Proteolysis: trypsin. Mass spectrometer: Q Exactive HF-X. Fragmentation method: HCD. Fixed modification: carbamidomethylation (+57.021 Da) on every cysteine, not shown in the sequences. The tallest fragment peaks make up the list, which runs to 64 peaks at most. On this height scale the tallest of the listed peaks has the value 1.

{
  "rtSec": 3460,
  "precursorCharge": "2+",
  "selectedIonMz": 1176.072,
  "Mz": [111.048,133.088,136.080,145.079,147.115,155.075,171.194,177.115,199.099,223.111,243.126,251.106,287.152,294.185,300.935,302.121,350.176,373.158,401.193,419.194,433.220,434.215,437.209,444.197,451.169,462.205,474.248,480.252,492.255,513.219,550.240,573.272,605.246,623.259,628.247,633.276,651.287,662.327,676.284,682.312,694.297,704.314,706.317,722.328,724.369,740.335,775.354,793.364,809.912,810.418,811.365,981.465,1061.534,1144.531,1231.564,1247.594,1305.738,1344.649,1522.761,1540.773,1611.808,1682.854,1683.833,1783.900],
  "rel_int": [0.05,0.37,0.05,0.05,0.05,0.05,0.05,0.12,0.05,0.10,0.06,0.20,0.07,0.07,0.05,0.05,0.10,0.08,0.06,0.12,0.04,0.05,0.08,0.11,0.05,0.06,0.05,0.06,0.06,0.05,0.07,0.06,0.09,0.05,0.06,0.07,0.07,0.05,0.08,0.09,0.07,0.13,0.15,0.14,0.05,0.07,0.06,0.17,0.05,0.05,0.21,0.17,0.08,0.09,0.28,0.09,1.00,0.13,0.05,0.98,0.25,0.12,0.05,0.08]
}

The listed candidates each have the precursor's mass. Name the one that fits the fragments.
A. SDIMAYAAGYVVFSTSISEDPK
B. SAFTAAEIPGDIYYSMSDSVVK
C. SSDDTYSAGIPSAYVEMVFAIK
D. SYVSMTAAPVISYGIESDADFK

Result: D, SYVSMTAAPVISYGIESDADFK.

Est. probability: 99%
Matched peaks:
y11+	1231.564
y15+	1611.808
b2+	251.106
b8-H2O+	793.364
y9+	981.465
b7-H2O+	722.328
y12+	1344.649
b4-H2O+	419.194
y16+	1682.854
a2+	223.111
b3+	350.176
y10+	1144.531
y6+	682.312
b4+	437.209
y17+	1783.900
b5-H2O+	550.240
y2+	294.185
b7+	740.335
b6-H2O+	651.287
y4+	480.252
y1+	147.115
imm. Y	136.080